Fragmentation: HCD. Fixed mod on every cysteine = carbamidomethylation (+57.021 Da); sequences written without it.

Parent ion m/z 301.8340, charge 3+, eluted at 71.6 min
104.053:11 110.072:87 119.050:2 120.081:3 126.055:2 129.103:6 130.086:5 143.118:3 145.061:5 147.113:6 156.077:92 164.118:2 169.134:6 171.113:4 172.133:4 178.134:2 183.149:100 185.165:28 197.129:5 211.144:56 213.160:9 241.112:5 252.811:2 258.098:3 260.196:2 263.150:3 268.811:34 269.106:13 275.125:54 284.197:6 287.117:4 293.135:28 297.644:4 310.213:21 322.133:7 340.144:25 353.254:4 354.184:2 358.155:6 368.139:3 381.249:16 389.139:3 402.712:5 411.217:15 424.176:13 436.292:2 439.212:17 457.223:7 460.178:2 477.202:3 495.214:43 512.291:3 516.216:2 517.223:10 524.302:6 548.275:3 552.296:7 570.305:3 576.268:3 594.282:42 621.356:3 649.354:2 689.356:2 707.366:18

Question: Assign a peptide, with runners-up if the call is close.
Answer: VPLVAMHH (secure)

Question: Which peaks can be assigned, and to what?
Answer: {"156.077": "y1", "293.135": "y2", "424.176": "y3", "495.214": "y4", "594.282": "y5", "297.644": "y5²⁺", "707.366": "y6", "354.184": "y6²⁺", "402.712": "y7²⁺", "268.811": "y7³⁺", "197.129": "b2", "310.213": "b3", "275.125": "y2-H2O", "477.202": "y4-H2O", "169.134": "a2", "143.118": "internal VA-CO", "171.113": "internal VA", "183.149": "internal PL-CO", "185.165": "internal LV-CO", "211.144": "internal PL", "213.160": "internal LV", "241.112": "internal MH-CO", "269.106": "internal MH", "284.197": "internal LVA", "340.144": "internal AMH", "381.249": "internal PLVA", "439.212": "internal VAMH", "512.291": "internal PLVAM", "104.053": "imm. M", "110.072": "imm. H"}